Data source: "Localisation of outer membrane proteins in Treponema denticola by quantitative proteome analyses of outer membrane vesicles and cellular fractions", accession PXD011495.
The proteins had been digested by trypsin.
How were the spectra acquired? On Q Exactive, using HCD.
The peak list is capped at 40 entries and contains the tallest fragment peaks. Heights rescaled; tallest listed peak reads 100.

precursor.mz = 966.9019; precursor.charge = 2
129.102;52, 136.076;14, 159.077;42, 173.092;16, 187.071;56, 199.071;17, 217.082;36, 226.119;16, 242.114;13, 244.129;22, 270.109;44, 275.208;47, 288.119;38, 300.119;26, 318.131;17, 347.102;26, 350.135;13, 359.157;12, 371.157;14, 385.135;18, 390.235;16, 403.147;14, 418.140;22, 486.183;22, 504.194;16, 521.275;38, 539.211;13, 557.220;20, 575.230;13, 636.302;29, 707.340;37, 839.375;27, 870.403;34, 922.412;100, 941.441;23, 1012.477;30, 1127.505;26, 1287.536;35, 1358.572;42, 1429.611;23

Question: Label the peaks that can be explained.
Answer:
| m/z | ion |
|---|---|
| 275.208 | y2 +KK |
| 390.235 | y3 +D |
| 521.275 | y4 +M |
| 636.302 | y5 +D |
| 707.340 | y6 +A |
| 870.403 | y7 +Y |
| 941.441 | y8 +A |
| 1012.477 | y9 +A |
| 1127.505 | y10 +D |
| 1287.536 | y11 +C[Carbamidomethyl] |
| 1358.572 | y12 +A |
| 1429.611 | y13 +A |
| 187.071 | b2 +DA |
| 288.119 | b3 +T |
| 403.147 | b4 +D |
| 504.194 | b5 +T |
| 575.230 | b6 +A |
| 129.102 | y1-H2O |
| 270.109 | b3-H2O |
| 385.135 | b4-H2O |
| 486.183 | b5-H2O |
| 557.220 | b6-H2O |
| 159.077 | a2 |
| 173.092 | internal-AT |
| 199.071 | internal-TD-H2O |
| 217.082 | internal-TD |
| 244.129 | internal-DK |
| 300.119 | internal-TDT-H2O |
| 318.131 | internal-TDT |
| 347.102 | internal-AC[Carbamidomethyl]D |
| 350.135 | internal-YAD |
| 359.157 | internal-DTAA |
| 418.140 | internal-AAC[Carbamidomethyl]D |
| 136.076 | imm Y |

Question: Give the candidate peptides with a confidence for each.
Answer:
1. DATDTAAC[Carbamidomethyl]DAAYADMDKK: 99%

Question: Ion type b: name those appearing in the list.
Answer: b2, b3, b4, b5 and b6.

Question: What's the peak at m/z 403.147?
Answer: The ion b4 accounts for m/z 403.147: the first 4 residues (DATD), charge 1+.

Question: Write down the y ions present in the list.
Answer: y2, y3, y4, y5, y6, y7, y8, y9, y10, y11, y12 and y13.